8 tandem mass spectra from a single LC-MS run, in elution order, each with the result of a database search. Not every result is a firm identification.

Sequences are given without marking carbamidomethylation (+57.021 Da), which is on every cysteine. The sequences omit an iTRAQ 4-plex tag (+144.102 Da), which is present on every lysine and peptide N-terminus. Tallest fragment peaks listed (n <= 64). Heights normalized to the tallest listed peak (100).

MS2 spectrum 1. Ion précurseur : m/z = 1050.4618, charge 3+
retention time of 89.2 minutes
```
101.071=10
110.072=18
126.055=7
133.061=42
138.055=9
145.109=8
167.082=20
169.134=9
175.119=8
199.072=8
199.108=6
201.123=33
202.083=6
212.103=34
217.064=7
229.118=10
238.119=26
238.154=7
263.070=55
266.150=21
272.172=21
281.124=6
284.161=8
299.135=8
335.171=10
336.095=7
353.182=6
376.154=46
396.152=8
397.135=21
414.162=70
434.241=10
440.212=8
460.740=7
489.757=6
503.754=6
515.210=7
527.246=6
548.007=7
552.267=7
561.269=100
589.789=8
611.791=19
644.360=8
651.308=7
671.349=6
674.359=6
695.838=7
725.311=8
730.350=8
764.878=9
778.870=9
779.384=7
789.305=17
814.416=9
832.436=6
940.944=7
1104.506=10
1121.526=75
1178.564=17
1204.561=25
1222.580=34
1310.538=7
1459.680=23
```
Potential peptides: {"RQSQTSSSDTPAS[Phospho]PVSSSTPNSDIM[Oxidation]DIN": 0.85}
What each peak is: y1+ +N 133.06, b4+ 644.36, b6+ +TS 832.44, b8++ +SS 503.75, b9+ +D 1121.53, b9++ 561.27, b10+ +T 1222.58, b10++ 611.79, b12++ +PA 695.84, y2-NH3+ 229.12, b9-NH3+ 1104.51, b9-H2O++ 552.27, b10-H2O+ 1204.56, b11-H2O++ 651.31, b13-H3PO4+ 1459.68, b13-H3PO4++ 730.35, b14-H3PO4++ 778.87, internal-PVS-H2O 266.15, internal-PNS-H2O 281.12, internal-PVS 284.16, internal-PNS 299.14, internal-PAS[Phospho] 336.10, internal-DIM[Oxidation] 376.15, internal-PNSD 414.16, internal-PNSDI 527.25, imm(Q) 101.07, intact tag 145.11

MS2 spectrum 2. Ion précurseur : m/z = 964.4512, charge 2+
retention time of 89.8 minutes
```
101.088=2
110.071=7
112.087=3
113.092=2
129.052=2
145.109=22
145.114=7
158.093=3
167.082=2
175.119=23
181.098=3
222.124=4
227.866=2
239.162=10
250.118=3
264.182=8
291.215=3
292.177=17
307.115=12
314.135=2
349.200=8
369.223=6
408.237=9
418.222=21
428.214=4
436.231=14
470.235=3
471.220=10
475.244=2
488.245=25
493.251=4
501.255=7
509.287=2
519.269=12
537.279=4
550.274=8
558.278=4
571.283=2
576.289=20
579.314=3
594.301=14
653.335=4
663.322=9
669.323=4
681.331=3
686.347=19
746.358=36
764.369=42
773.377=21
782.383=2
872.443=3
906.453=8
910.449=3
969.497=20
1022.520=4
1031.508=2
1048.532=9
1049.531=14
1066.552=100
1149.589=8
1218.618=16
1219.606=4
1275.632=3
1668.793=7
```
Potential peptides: {"FGSTGST[Phospho]PPVSPTPSER": 0.99}
What each peak is: y1+ +R 175.12, y4+ +PSE 488.25, y6+ +PT 686.35, y7+ +S 773.38, y8+ +V 872.44, y9+ +P 969.50, y10+ +P 1066.55, b1+ +F 292.18, b2+ +G 349.20, b3+ +S 436.23, b4+ +T 537.28, b5+ +G 594.30, b6+ +S 681.33, y1-NH3+ 158.09, y4-H2O+ 470.24, y4-NH3+ 471.22, y5-H2O+ 571.28, y6-NH3+ 669.32, y8-NH3++ 428.21, y10-H2O+ 1048.53, y10-NH3+ 1049.53, y11-H3PO4+ 1149.59, b3-H2O+ 418.22, b4-H2O+ 519.27, b5-H2O+ 576.29, b6-H2O+ 663.32, b7-H3PO4+ 764.37, a1+ 264.18, a3+ 408.24, a4+ 509.29, a6+ 653.34, internal-PSE 314.14, internal-PPVSPT 579.31, imm(R-NH3) 112.09, intact tag 145.11

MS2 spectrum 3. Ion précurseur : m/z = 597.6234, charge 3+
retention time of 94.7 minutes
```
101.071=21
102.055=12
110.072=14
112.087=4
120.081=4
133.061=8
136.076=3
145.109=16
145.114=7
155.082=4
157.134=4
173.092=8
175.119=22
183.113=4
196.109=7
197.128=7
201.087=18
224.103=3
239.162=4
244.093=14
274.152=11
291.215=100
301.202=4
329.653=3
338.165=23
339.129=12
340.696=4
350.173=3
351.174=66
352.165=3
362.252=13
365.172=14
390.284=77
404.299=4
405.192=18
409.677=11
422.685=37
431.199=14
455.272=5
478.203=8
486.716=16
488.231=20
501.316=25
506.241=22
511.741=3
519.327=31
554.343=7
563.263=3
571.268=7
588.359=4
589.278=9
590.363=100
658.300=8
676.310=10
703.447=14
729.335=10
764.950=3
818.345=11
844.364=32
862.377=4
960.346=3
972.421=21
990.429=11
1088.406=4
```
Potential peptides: {"EMTTS[Phospho]ADQIAEVK": 0.65, "EMTT[Phospho]SADQIAEVK": 0.30}
Localization is not certain.
What each peak is for the leading candidate: y1+ +K 291.22, y2+ +V 390.28, y3+ +E 519.33, y4+ +A 590.36, y5+ +I 703.45, b1+ +E 274.15, b2+ +M 405.19, b3+ +T 506.24, b7+ 960.35, b8+ +Q 1088.41, y3-H2O+ 501.32, b3-H2O+ 488.23, b4-H2O+ 589.28, b5-H3PO4+ 676.31, b7-H3PO4+ 862.38, b8-H3PO4+ 990.43, internal-AE-CO 173.09, internal-AE 201.09, internal-DQ 244.09, imm(Q) 101.07, imm(E) 102.06, intact tag 145.11

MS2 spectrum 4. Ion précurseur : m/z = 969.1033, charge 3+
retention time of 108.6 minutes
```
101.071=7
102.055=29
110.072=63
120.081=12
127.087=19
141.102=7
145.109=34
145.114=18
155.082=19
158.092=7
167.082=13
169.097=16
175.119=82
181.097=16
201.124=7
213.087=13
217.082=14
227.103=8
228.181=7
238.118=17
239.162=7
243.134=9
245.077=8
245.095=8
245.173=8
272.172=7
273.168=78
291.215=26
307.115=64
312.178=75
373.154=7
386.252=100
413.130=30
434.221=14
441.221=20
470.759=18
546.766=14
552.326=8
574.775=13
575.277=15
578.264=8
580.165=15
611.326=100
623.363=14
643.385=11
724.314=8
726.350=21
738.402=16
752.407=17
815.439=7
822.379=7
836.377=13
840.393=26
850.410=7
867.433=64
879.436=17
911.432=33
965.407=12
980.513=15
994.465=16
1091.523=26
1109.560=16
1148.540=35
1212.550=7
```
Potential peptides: {"QIPS[Phospho]AEDLETDGGGVGPM[Oxidation]ANDGLEHR": 0.99}
What each peak is: y1+ +R 175.12, y2+ +H 312.18, y3+ +E 441.22, y5+ +GL 611.33, y6+ +D 726.35, y7+ +N 840.39, y8+ +A 911.43, y10++ +PM[Oxidation] 578.26, y11+ +G 1212.55, b1+ +Q 273.17, b2+ +I 386.25, b7+ 965.41, y1-NH3+ 158.09, y7-H2O+ 822.38, y9-CH4SO+ 994.47, y10-CH4SO+ 1091.52, y11-CH4SO+ 1148.54, b4-H3PO4+ 552.33, b5-H3PO4+ 623.36, b6-H3PO4+ 752.41, b7-H3PO4+ 867.43, b8-H3PO4+ 980.51, b9-H3PO4+ 1109.56, a1+ 245.17, internal-GP-CO 127.09, internal-GP 155.08, internal-TD 217.08, internal-LE 243.13, internal-ED 245.08, internal-PM[Oxidation] 245.10, internal-GPM[Oxidation]A 373.15, internal-PS[Phospho]AED 580.17, imm(Q) 101.07, imm(E) 102.06, imm(H) 110.07, intact tag 145.11

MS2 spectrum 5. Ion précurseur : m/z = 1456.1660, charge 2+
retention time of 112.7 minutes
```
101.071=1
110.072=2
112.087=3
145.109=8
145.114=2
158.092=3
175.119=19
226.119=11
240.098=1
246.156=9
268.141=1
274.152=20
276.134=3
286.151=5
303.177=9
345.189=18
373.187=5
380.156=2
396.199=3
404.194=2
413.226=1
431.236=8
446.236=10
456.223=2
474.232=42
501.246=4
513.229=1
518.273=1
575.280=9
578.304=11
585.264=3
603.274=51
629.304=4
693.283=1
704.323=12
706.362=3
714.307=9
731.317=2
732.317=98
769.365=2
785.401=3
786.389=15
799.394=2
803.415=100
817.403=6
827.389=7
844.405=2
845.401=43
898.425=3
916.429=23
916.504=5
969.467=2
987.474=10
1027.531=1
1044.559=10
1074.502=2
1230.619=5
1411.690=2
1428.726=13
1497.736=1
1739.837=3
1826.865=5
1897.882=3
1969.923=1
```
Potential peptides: {"EAEEELAASGGQS[Phospho]PTGEQIPQFQQR": 0.98}
What each peak is: y1+ +R 175.12, y2+ +Q 303.18, y3+ +Q 431.24, y4+ +F 578.30, y5+ +Q 706.36, y6+ +P 803.42, y7+ +I 916.50, y8+ +Q 1044.56, y10+ +GE 1230.62, y12+ +PT 1428.73, b1+ +E 274.15, b2+ +A 345.19, b3+ +E 474.23, b4+ +E 603.27, b5+ +E 732.32, b6+ +L 845.40, b7+ +A 916.43, b8+ +A 987.47, b9+ +S 1074.50, y1-NH3+ 158.09, y2-NH3+ 286.15, y3-H2O+ 413.23, y6-NH3+ 786.39, y8-NH3+ 1027.53, y12-NH3+ 1411.69, y13-H3PO4+ 1497.74, y16-H3PO4+ 1739.84, y17-H3PO4+ 1826.87, b3-H2O+ 456.22, b4-H2O+ 585.26, b5-H2O+ 714.31, b6-H2O+ 827.39, b7-H2O+ 898.43, b8-H2O+ 969.47, a1+ 246.16, a3+ 446.24, a4+ 575.28, a5+ 704.32, a6+ 817.40, internal-PQ 226.12, internal-QF 276.13, internal-PQF 373.19, internal-QFQ 404.19, internal-PQFQ 501.25, internal-PTGEQ 513.23, internal-PQFQQ 629.30, imm(Q) 101.07, imm(R-NH3) 112.09, intact tag 145.11

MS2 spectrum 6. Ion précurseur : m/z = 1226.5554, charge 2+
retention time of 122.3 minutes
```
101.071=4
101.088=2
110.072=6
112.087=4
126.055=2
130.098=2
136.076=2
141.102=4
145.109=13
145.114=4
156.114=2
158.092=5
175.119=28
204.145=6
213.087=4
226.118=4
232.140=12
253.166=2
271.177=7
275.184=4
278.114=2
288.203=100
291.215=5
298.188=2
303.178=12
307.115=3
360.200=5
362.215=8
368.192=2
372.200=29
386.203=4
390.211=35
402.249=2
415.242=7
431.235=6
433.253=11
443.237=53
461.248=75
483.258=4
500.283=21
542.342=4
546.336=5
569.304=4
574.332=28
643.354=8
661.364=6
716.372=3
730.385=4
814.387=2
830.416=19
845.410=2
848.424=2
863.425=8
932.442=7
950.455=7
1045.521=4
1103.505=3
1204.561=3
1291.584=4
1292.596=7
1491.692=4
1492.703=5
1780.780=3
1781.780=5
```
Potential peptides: {"SASAISSDSISTSADNFS[Phospho]PDLR": 0.99}
What each peak is: y1+ +R 175.12, y2+ +L 288.20, y4+ +PD 500.28, b1+ +S 232.14, b2+ +A 303.18, b3+ +S 390.21, b4+ +A 461.25, b5+ +I 574.33, b6+ +S 661.36, b8+ +SD 863.43, b9+ +S 950.46, y1-NH3+ 158.09, y2-NH3+ 271.18, y3-NH3+ 386.20, y4-NH3+ 483.26, y5-H3PO4+ 569.30, y6-H3PO4+ 716.37, y7-H3PO4+ 830.42, y10-H3PO4+ 1103.51, y11-H3PO4+ 1204.56, y12-H3PO4+ 1291.58, b3-H2O+ 372.20, b4-H2O+ 443.24, b6-H2O+ 643.35, b7-H2O+ 730.39, b8-H2O+ 845.41, b9-H2O+ 932.44, b10-H2O+ 1045.52, a1+ 204.15, a2+ 275.18, a3+ 362.22, a4+ 433.25, a5+ 546.34, internal-PD 213.09, imm(R-NH3) 112.09, intact tag 145.11

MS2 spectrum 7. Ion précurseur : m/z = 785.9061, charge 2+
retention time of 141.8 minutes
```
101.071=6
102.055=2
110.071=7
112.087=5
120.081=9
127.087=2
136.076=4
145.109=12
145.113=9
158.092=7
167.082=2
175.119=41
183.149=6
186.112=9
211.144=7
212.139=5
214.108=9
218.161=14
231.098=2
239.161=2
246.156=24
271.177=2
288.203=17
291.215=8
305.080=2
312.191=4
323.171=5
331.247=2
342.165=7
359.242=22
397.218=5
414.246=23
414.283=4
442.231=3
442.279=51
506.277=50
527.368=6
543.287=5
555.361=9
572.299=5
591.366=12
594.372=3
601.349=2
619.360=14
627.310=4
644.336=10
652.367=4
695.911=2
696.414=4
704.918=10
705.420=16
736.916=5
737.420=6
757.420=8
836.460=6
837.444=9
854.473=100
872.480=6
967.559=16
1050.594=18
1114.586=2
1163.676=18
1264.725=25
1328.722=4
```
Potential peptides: {"TLM[Oxidation]LPLTEGS[Phospho]LR": 0.98}
What each peak is: y1+ +R 175.12, y2+ +L 288.20, b1+ +T 246.16, b2+ +L 359.24, b3+ +M[Oxidation] 506.28, b4+ +L 619.36, y1-NH3+ 158.09, y2-NH3+ 271.18, y4-H3PO4+ 414.25, y5-H3PO4+ 543.29, y6-H3PO4+ 644.34, y7-H3PO4+ 757.42, y8-H3PO4+ 854.47, y9-H3PO4+ 967.56, y10-H3PO4+ 1114.59, b3-CH4SO+ 442.28, b4-CH4SO+ 555.36, b4-H2O+ 601.35, a1+ 218.16, a2+ 331.25, a4+ 591.37, p-H3PO4++ 736.92, internal-LP-CO 183.15, internal-LP 211.14, internal-TE 231.10, internal-PLT 312.19, imm(E) 102.06, imm(R-NH3) 112.09, intact tag 145.11, p-H3PO4++ M+1 737.42

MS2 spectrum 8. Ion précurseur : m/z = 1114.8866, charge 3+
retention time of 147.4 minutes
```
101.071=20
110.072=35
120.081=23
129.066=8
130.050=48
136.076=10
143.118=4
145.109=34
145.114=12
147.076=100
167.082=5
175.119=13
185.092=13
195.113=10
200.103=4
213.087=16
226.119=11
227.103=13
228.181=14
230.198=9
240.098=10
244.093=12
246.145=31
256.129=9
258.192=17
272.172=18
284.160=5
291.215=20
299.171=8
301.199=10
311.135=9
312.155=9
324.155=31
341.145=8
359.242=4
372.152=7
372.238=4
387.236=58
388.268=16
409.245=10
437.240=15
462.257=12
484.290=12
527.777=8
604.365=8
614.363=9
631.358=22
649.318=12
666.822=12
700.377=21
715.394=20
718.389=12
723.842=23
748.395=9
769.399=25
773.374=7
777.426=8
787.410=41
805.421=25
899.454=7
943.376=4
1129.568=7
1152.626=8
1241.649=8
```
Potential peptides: {"IEPFSSPPELPDVMKPQDSGGSANEQAVQ": 0.90}
What each peak is: y1+ +Q 147.08, y2+ +V 246.15, b1+ +I 258.19, b2+ +E 387.24, b3+ +P 484.29, b4+ +F 631.36, b5+ +S 718.39, b6+ +S 805.42, b10+ 1241.65, y1-H2O+ 129.07, y1-NH3+ 130.05, y3-H2O+ 299.17, b5-H2O+ 700.38, b6-H2O+ 787.41, a1+ 230.20, a2+ 359.24, a6+ 777.43, internal-SP-H2O 167.08, internal-SP 185.09, internal-PP 195.11, internal-QA 200.10, internal-PD 213.09, internal-PQ 226.12, internal-EP 227.10, internal-QD 244.09, internal-PDV 312.16, internal-PPE 324.16, internal-PQD 341.15, internal-NEQ 372.15, internal-PPEL 437.24, internal-PPELPD 649.32, internal-PDVMK 715.39, imm(Q) 101.07, imm(F) 120.08, intact tag 145.11

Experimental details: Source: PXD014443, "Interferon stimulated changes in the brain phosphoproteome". Taxon: Mus musculus. Conditions of this sample: material: primary astrocytes; extract: singly phosphorylated peptides; fraction: 2. The protease here was trypsin. Which instrument? Q Exactive.